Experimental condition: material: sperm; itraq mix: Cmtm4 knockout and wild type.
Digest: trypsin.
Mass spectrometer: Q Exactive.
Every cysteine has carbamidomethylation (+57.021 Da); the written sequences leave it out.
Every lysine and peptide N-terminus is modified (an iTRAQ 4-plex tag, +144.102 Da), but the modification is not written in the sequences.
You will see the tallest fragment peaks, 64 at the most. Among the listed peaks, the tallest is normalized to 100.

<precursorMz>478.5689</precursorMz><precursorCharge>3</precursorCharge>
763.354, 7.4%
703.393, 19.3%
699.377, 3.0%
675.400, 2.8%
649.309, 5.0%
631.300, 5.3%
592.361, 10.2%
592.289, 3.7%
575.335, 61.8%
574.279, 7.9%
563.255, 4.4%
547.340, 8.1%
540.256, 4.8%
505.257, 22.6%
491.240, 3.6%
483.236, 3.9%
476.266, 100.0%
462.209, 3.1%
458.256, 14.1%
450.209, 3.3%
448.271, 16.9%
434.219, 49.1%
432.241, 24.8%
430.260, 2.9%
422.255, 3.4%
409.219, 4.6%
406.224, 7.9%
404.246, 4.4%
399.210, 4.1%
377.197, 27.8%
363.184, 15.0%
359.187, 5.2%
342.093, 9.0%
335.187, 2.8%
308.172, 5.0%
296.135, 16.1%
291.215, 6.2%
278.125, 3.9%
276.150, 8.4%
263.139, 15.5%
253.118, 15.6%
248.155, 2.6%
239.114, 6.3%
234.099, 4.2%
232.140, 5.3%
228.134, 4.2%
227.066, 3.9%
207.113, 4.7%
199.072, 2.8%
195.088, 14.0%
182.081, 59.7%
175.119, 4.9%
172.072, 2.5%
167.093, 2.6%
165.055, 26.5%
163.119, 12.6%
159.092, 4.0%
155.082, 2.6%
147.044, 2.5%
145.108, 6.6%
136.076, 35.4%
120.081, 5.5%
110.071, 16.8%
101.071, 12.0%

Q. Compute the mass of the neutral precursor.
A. The expression (m/z − 1.00728) × 3 evaluates to 1432.685 Da.

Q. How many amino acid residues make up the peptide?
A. 13 residues in total.

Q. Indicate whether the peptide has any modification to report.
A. No, none to report.

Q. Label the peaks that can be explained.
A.
- y2, 263.139
- b1, 232.140
- b2, 363.184
- b3, 434.219
- b4, 505.257
- b5, 592.289
- b6, 649.309
- b7, 763.354
- y4-H2O, 483.236
- y5-H2O, 540.256
- b5-H2O, 574.279
- b6-H2O, 631.300
- a2, 335.187
- a3, 406.224
- internal GHT-H2O, 278.125
- internal GHT, 296.135
- internal LGH, 308.172
- internal LGHT, 409.219
- imm H, 110.071
- imm F, 120.081
- whole tag, 145.108

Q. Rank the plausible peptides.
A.
  SMAASGNLGHTPF (0.99)

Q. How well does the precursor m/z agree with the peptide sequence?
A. We calculate m/z 478.5703, so the error is -2.9 ppm.